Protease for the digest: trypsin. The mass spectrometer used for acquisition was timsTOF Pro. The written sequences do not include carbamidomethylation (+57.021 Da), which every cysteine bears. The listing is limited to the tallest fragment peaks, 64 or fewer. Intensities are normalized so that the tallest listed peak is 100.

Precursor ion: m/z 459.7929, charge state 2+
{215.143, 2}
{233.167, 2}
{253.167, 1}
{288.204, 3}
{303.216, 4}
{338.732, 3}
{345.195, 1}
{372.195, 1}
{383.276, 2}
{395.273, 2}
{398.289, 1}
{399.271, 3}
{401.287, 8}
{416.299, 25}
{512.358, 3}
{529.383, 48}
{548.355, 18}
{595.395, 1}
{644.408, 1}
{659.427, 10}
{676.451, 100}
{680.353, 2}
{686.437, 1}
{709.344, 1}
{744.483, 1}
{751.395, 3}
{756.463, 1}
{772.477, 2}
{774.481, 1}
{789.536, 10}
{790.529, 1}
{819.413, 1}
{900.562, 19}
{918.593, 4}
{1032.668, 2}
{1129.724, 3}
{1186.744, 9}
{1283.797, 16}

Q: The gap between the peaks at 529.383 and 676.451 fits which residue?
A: A residue mass of 147.068, that of phenylalanine (F), matches the observed gap of 147.068.

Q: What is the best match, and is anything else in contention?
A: ELFLLRK - firm

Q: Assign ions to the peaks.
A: 676.451 y5, 529.383 y4, 416.299 y3, 659.427 y5-NH3, 789.536 y6, 303.216 y2, 399.271 y3-NH3, 512.358 y4-NH3, 338.732 y5++, 395.273 y6++, 215.143 a2, 383.276 int(LLR), 772.477 b6, 744.483 a6, 398.289 y3-H2O, 372.195 b3-H2O